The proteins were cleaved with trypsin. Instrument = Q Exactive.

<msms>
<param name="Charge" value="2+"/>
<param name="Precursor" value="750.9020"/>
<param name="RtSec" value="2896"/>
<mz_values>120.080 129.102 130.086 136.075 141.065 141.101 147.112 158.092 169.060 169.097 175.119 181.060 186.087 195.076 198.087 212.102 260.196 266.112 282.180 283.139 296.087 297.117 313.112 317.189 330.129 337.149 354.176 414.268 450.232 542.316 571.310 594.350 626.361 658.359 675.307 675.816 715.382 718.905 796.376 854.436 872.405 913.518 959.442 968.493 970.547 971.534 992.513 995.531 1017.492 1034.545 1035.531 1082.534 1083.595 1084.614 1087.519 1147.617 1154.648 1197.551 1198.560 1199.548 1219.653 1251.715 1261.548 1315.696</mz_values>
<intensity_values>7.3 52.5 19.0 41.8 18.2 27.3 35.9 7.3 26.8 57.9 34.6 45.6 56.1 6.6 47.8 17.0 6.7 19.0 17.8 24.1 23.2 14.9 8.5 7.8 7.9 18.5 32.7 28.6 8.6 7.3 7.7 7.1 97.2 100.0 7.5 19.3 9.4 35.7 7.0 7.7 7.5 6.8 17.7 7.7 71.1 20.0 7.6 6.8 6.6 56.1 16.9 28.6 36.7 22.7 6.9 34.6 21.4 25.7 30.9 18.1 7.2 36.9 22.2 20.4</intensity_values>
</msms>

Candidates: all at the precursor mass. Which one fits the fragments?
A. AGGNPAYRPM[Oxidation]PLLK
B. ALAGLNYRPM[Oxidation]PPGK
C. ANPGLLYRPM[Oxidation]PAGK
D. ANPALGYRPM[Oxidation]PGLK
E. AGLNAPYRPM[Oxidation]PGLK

Final answer: D, ANPALGYRPM[Oxidation]PGLK. Looking at matched b and y ions, we get 6 for A, 2 for B, 6 for C, 12 for D and 6 for E.

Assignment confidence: secure, 99%
Annotated peaks: {"129.102": "y1-H2O", "130.086": "y1-NH3", "136.075": "Y immonium", "147.112": "y1", "158.092": "a2", "169.060": "b2-NH3", "186.087": "b2", "260.196": "y2", "266.112": "b3-NH3", "282.180": "int PAL", "283.139": "b3", "337.149": "b4-NH3", "354.176": "b4", "414.268": "y4", "450.232": "b5-NH3", "658.359": "y6", "715.382": "y13²⁺", "718.905": "parent-CH4SO²⁺", "913.518": "y8-CH4SO", "970.547": "y9-CH4SO", "1034.545": "y9", "1087.519": "b10", "1147.617": "y10", "1251.715": "y12-CH4SO", "1315.696": "y12"}